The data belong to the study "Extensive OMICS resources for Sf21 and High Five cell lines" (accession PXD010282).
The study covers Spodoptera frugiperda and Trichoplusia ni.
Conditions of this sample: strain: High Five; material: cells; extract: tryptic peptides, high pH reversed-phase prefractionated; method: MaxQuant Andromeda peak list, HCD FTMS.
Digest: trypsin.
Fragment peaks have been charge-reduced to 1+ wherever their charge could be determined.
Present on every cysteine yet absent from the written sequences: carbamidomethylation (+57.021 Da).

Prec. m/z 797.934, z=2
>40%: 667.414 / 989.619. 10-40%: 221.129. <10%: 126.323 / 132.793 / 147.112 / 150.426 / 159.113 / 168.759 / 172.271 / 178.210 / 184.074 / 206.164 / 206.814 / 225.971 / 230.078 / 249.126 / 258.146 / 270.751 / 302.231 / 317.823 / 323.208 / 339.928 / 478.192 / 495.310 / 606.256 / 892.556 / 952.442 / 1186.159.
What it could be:
1. TFDNQPPKPPLGGVK (fairly high)
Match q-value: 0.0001
Peak assignments: 989.619 [y10]; 667.414 [y7]; 221.129 [a2]; 495.310 [y10 2+]; 230.078 [internal DN]; 323.208 [internal PPK]; 606.256 [b5]; 892.556 [y9]; 478.192 [b4]; 249.126 [b2]; 147.112 [y1]